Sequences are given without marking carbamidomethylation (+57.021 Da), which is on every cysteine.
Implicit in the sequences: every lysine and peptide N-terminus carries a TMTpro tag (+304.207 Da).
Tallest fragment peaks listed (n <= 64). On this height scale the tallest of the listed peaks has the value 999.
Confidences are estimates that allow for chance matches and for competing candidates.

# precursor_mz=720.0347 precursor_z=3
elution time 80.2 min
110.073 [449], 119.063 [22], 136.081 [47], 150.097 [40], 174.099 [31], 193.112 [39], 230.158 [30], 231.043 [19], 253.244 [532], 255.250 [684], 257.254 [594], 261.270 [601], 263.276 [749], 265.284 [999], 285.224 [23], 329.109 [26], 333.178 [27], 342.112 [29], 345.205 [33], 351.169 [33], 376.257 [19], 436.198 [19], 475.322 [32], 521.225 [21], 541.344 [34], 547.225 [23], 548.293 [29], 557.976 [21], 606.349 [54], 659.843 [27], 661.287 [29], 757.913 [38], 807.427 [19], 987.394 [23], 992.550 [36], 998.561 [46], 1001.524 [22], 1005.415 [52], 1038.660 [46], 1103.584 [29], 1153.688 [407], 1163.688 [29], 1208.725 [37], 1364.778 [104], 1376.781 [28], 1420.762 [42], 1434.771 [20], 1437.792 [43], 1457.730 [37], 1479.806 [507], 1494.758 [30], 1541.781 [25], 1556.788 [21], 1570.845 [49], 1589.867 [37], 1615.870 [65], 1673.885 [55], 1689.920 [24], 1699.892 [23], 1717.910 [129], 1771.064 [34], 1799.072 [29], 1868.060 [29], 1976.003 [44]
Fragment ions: y2 +CY at 342.112, y8 at 1005.415, b1 +A at 376.257, b2 +V at 475.322, b3 +M at 606.349, b4 +K at 1038.660, b5 +D at 1153.688, b7 +PN at 1364.778, b8 +D at 1479.806, b10 +HT at 1717.910, y5-18 at 661.287, y8-18 at 987.394, b10-18 at 1699.892, a10 at 1689.920, Imm-H at 110.073
Proposed sequence: AVMKDPNDHTVCY, probability 99%
Precursor mass error: -1.0 ppm
Matched intensity: 26%
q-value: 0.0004
Observed mass: 2157.082 Da

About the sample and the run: Organism of origin: Cricetulus griseus. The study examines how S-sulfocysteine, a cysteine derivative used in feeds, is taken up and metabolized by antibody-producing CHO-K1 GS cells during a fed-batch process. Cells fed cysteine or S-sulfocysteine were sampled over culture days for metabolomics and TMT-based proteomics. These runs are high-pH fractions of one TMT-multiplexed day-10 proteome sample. Recorded for this sample: run type: fraction series; strain: CHO-K1 GS; material: cells; extract: tryptic peptides, high pH reversed-phase fraction; fraction: fraction 3. Proteins were proteolysed with trypsin. What were the spectra measured on? timsTOF Pro.